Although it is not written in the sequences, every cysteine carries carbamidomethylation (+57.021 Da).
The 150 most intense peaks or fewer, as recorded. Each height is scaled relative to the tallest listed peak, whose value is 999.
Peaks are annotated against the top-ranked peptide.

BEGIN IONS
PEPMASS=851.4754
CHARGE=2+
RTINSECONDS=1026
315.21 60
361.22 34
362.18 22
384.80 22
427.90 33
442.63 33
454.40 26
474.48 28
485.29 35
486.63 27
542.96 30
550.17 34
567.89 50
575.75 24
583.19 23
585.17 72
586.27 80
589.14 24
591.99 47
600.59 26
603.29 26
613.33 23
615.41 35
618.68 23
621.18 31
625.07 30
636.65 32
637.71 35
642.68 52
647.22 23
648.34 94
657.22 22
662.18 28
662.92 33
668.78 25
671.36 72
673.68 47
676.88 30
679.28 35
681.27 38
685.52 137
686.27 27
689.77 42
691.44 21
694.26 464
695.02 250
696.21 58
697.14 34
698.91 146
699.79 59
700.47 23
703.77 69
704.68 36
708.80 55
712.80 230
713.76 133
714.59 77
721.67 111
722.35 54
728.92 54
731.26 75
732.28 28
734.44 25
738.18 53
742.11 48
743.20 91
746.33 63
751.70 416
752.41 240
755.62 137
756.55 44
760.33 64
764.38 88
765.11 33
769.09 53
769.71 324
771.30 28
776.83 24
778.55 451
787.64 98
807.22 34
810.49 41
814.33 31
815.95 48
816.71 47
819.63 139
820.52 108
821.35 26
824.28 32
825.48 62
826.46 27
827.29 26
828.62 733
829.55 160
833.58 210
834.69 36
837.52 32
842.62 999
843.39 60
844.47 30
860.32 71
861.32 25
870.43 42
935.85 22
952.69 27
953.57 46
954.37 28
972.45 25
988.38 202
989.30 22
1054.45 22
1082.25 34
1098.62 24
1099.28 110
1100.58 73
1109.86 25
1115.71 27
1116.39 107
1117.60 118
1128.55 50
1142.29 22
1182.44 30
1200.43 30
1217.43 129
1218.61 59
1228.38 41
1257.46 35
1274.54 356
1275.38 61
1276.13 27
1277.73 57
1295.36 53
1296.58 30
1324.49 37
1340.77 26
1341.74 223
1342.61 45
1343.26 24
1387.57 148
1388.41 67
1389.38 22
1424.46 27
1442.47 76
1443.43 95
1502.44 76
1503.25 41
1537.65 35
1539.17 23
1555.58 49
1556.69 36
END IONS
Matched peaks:
y3 +TIK 361.22
y5 +T(fo)I 603.29
y6 +Q 731.26
y7 +E 860.32
y8 +K 988.38
y9 +Q 1116.39
y10 +T 1217.43
y11 +G 1274.54
y12 +L 1387.57
y12 2+ 694.26
y13 2+ +D 751.70
b10 1099.28
b11 +T(fo) 1228.38
b12 +I 1341.74
b13 2+ +T 721.67
b14 +I 1555.58
b14 2+ 778.55
y12-H2O 2+ 685.52
b8-H2O 824.28
b12-NH3 1324.49
b14-H2O 1537.65
p-H2O 2+ 842.62
y6 isotope 732.28
y7 isotope 861.32
y8 isotope 989.30
y10 isotope 1218.61
y11 isotope 1275.38
b12 isotope 1342.61
y12 isotope 1388.41
b14 isotope 1556.69
Call: AKDLGTQKEQT(fo)ITIK (confidence 90%)
Precursor error: +3.2 ppm
Bond coverage: 13 of 14
Protein match: Chaperone protein DnaK (dnaK, A0A2T5ILN3)
Organism: Trichococcus patagoniensis
Neutral mass: 1700.936 Da

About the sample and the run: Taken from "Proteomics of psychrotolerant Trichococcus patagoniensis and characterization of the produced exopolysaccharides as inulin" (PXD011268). Sample source (organism): Trichococcus patagoniensis. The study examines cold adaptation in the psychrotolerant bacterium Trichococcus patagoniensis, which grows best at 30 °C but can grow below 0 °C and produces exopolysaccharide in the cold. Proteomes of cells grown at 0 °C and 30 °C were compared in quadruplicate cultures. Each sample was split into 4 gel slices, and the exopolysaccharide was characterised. The sample: strain: DSM 18806T; material: cells; treatment: growth at 30 °C; extract: French press lysate, in-gel tryptic digest; fraction: gel slice a. Digestion of the proteins employed trypsin. The instrument in this experiment was LTQ Orbitrap; ions were fragmented by CID. Expect fragment mass errors of up to 0.5 m/z.